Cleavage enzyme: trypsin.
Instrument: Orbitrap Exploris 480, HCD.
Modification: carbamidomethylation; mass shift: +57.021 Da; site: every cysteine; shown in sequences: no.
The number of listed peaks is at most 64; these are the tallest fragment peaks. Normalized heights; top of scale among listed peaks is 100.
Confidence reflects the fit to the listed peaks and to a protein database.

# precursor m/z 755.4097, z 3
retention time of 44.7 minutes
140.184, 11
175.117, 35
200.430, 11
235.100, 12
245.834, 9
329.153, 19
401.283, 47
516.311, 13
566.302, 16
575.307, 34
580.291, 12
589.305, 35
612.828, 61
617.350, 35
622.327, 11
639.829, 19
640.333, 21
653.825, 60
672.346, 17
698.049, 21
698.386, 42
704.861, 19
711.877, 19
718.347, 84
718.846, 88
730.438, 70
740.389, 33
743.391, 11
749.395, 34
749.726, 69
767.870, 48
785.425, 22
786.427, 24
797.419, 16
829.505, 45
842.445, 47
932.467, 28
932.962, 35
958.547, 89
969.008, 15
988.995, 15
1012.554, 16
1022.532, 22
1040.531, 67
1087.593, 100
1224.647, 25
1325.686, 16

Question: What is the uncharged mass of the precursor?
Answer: 2263.207 Da, i.e. (m/z − 1.00728) × 3.

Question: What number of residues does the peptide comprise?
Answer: It has 20 residues.

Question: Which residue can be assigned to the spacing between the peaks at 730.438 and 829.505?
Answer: A difference of 99.067 is observed; it matches valine (V), residue mass 99.068.

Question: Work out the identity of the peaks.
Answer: {"y1": 175.117, "y3": 401.283, "y4": 516.311, "y5": 617.350, "y6": 730.438, "y7": 829.505, "y8": 958.547, "y9": 1087.593, "y10": 1224.647, "y10²⁺": 612.828, "y11": 1325.686, "y12²⁺": 711.877, "y13²⁺": 740.389, "y18³⁺": 698.049, "b3": 329.153, "b6": 672.346, "b7": 785.425, "b8": 842.445, "b10": 1040.531, "b11²⁺": 589.305, "b12²⁺": 653.825, "b13²⁺": 718.347, "b14²⁺": 767.870, "b17²⁺": 932.467, "b18²⁺": 988.995, "b10-H2O": 1022.532, "b11-H2O²⁺": 580.291, "a10": 1012.554, "precursor-H2O³⁺": 749.395, "precursor-NH3³⁺": 749.726, "y18³⁺ M+1": 698.386, "b13²⁺ M+1": 718.846, "b17²⁺ M+1": 932.962}

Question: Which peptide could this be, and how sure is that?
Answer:
- GDRPFVLGPTHEEVITDLIR (near certain)